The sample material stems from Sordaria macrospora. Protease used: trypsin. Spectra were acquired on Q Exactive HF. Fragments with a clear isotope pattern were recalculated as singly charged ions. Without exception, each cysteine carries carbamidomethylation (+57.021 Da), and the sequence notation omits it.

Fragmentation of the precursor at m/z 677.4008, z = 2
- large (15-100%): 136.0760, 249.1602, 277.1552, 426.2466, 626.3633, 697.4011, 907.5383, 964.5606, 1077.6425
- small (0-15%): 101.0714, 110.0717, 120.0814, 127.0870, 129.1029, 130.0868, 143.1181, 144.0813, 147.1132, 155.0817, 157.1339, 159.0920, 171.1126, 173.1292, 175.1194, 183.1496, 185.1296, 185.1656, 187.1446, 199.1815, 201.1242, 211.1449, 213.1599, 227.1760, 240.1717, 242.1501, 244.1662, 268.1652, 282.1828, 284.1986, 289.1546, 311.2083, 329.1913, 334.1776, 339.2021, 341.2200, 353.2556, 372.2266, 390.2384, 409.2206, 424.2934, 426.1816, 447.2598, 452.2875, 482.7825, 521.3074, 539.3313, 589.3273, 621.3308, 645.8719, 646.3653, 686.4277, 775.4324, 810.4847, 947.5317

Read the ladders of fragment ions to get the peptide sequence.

Precursor: m/z 677.4008; charge: 2+; neutral mass: 1352.787 Da.

y series from the C-terminal end, starting value H2O + H+ (19.018):
y1 175.1194: +156.1016 = R
y3 329.1913: +154.0719 = a gap that may be G + P (this step gives no order)
y4 426.2466: +97.0553 = P
y5 539.3313: +113.0847 = L/I
y6 626.3633: +87.0320 = S
y7 697.4011: +71.0378 = A
y8 810.4847: +113.0836 = L/I
y9 907.5383: +97.0536 = P
y10 964.5606: +57.0223 = G
y11 1077.6425: +113.0819 = L/I
Delta mass, final y ion to intact peptide (MH+): 276.15 = a gap that may be L/I + Y (this step gives no order)

b fragments, read from the N-terminus, starting with one proton (1.007):
b2 277.1552: +276.1479 = a gap that may be L/I + Y (this step gives no order)
b3 390.2384: +113.0832 = L/I
b4 447.2598: +57.0214 = G

These steps get as far as {276.1479}LGPLASLP{154.0719}R, leaving the gaps open. L = Leu or Ile.

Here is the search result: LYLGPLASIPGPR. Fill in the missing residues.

- LY: calculated 276.147, observed 276.1479
- GP: calculated 154.074, observed 154.0719
The peptide's calculated mass is 1352.782 Da.

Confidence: 0.99
Assigned peaks: internal-GP-CO 127.0870, Y immonium 136.0760, internal-LG-CO 143.1181, internal-GP 155.0817, internal-LA-CO 157.1339, internal-LG 171.1126, internal-SI-CO 173.1292, y1 175.1194, internal-PL-CO 183.1496, internal-LA 185.1296, internal-SI 201.1242, internal-PL 211.1449, a2 249.1602, internal-LGP 268.1652, b2 277.1552, internal-PLA 282.1828, y3 329.1913, internal-YLG 334.1776, internal-GPLA 339.2021, b3-H2O 372.2266, b3 390.2384, y4-NH3 409.2206, y4 426.2466, b4 447.2598, y10(2+) 482.7825, y5 539.3313, y6 626.3633, y7 697.4011, y8 810.4847, y9 907.5383, y10-NH3 947.5317, y10 964.5606, y11 1077.6425